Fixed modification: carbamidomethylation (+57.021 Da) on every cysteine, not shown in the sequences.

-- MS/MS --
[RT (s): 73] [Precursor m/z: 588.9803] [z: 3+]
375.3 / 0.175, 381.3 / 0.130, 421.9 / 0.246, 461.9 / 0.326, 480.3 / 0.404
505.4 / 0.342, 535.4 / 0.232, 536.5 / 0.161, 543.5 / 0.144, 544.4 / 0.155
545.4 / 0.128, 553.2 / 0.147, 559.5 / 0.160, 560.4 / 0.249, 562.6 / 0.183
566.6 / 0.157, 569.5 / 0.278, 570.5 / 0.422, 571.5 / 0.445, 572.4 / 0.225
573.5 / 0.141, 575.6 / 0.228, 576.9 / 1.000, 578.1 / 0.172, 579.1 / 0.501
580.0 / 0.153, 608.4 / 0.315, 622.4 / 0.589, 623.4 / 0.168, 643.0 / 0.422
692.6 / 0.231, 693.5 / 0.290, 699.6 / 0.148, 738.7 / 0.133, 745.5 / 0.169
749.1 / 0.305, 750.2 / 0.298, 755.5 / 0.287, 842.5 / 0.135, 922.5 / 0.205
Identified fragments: 461.9 = b8^2+; 505.4 = b9^2+; 560.4 = b10-H2O^2+; 569.5 = b10^2+; 622.4 = b5; 623.4 = b5 13C; 922.5 = b8
Likeliest peptide: (ac)-MTISFENGSKIIINR, 90%
PTMs: acetylation on the N-terminus | Molecular formula: C77H129N21O24S | Precursor mass error: -2.8 ppm | Explained intensity: 20% | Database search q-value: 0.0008 | Precursor neutral mass: 1763.919 Da | Stretches of unproven order: M1-F5, E6-G8, I11-R15

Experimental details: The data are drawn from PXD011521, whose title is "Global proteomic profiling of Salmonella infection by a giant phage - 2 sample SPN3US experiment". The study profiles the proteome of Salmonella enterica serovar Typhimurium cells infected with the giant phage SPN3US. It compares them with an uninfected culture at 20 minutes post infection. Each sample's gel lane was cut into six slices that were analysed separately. Proteins were proteolysed with trypsin. Mass spectrometer: LTQ Orbitrap Velos. The fragment scans are low resolution (about ±0.5 m/z).